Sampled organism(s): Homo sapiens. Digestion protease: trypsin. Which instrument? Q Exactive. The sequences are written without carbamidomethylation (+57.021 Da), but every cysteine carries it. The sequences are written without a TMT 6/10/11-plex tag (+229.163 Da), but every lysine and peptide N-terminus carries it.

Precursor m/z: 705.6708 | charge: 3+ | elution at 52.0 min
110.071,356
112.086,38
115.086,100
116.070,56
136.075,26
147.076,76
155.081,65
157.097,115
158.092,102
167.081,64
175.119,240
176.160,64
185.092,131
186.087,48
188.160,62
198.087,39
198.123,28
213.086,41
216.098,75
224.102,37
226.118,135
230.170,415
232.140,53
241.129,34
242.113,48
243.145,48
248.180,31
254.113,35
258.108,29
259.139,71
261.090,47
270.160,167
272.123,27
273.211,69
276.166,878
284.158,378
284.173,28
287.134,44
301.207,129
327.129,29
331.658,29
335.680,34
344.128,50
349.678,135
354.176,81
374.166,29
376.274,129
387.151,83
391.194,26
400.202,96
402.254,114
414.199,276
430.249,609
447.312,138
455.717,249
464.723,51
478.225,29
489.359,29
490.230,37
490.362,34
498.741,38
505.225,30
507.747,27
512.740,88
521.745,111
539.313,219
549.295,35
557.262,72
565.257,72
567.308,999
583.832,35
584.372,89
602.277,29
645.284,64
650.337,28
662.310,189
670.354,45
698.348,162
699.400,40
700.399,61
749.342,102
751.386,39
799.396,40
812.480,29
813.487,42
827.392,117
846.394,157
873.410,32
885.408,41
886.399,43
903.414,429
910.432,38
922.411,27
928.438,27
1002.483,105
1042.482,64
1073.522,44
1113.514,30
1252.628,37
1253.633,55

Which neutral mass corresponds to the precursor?
A neutral mass of 2113.991 Da follows from (m/z − 1.00728) × 3.

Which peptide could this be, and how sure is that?
AEHMETNAVGPSPSSDTR
Match confidence: very strong
Runners-up: none close

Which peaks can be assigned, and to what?
175.12 = y1, 276.17 = y2, 391.19 = y3, 478.23 = y4, 565.26 = y5, 662.31 = y6, 331.66 = y6²⁺, 749.34 = y7, 846.39 = y8, 903.41 = y9, 1002.48 = y10, 1073.52 = y11, 301.21 = b1, 430.25 = b2, 567.31 = b3, 284.16 = b3²⁺, 698.35 = b4, 349.68 = b4²⁺, 827.39 = b5, 414.20 = b5²⁺, 928.44 = b6, 464.72 = b6²⁺, 1042.48 = b7, 521.75 = b7²⁺, 1113.51 = b8, 557.26 = b8²⁺, 158.09 = y1-NH3, 259.14 = y2-NH3, 374.17 = y3-NH3, 645.28 = y6-NH3, 885.41 = y9-H2O, 549.30 = b3-H2O, 910.43 = b6-H2O, 455.72 = b6-H2O²⁺, 512.74 = b7-H2O²⁺, 273.21 = a1, 402.25 = a2, 539.31 = a3, 670.35 = a4, 799.40 = a5, 155.08 = internal-GP, 157.10 = internal-VG, 167.08 = internal-PS-H2O, 185.09 = internal-PS, 186.09 = internal-NA, 198.09 = internal-TN-H2O, 216.10 = internal-TN, 224.10 = internal-GPS-H2O, 242.11 = internal-GPS, 254.11 = internal-SPS-H2O, 261.09 = internal-ME, 272.12 = internal-SPS, 287.13 = internal-TNA, 387.15 = internal-PSSD, 110.07 = immonium H, 112.09 = immonium R-NH3, 230.17 = whole tag